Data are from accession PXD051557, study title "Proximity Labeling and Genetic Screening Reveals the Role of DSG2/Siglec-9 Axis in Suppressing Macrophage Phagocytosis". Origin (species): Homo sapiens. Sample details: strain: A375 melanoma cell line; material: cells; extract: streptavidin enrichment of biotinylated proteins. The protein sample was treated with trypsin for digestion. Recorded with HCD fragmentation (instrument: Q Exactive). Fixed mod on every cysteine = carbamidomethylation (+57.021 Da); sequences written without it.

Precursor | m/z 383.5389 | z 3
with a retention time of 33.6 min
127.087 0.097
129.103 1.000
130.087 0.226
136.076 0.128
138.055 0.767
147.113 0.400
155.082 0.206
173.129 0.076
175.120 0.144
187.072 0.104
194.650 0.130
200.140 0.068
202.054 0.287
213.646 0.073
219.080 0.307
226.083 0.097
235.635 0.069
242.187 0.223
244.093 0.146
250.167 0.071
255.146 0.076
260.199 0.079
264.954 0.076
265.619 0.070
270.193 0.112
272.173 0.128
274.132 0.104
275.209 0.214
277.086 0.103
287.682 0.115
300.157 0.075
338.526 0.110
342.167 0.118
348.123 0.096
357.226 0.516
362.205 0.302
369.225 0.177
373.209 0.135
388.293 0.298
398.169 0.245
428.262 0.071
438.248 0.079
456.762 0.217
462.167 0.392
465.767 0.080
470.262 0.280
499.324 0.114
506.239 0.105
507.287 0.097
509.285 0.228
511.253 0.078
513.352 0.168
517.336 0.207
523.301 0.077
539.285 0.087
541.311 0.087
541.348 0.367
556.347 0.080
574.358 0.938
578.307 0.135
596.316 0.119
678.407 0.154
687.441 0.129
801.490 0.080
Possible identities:
1. AM[+15.9949]ENIGELKK - confident, 99%
Mods: oxidation on M2; Calculated monoisotopic mass: 1147.5907 Da; Mass error: +3.6 ppm; Matched intensity: 51%; Cleavages seen: 9 of 9; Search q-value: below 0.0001; Organism: Homo sapiens
Assigned peaks: 129.103 y1-H2O+, 130.087 y1-NH3+, 147.113 y1+, 155.082 b2-CH4SO+, 194.650 y3++, 219.080 b2+, 250.167 y4-H2O++, 275.209 y2+, 287.682 y5++, 300.157 int. IGE, 348.123 b3+, 362.205 precursor-CH4SO+++, 388.293 y3+, 398.169 b4-CH4SO+, 456.762 y8-H2O++, 462.167 b4+, 465.767 y8++, 499.324 y4-H2O+, 507.287 y9-CH4SO++, 511.253 b5-CH4SO+, 517.336 y4+, 539.285 y9++, 556.347 y5-H2O+, 574.358 y5+, 687.441 y6+, 801.490 y7+